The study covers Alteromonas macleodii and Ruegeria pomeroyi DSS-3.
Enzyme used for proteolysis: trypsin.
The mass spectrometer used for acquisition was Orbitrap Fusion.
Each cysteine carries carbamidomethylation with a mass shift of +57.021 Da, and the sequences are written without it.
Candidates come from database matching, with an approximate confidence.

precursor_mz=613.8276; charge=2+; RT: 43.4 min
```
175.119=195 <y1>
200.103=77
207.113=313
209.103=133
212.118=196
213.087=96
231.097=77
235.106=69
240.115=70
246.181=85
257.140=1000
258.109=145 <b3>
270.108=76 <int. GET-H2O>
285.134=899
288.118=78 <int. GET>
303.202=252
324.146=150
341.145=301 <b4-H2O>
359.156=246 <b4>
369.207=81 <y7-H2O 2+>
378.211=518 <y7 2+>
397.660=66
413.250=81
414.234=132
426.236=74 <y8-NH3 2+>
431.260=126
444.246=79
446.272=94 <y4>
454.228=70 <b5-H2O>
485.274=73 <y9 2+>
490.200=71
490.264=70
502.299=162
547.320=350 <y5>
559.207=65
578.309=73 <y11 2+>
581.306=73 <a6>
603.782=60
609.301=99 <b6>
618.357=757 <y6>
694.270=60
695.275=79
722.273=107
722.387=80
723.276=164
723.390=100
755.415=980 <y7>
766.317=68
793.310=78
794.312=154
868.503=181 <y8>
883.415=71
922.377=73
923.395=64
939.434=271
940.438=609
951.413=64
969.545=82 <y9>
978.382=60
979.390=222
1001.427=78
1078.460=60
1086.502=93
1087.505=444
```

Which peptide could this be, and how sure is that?
AGETIHATALSR
P(correct): 0.99
Probable second peptide in the scan: HFGCGYAQGVK [z=2] - 246.181 y2, 285.134 b2, 303.202 y3, 431.260 y4, 502.299 y5, 559.207 b5, 722.273 b6, 722.387 y7, 793.310 b7, 939.434 y9, 978.382 b9, 1086.502 y10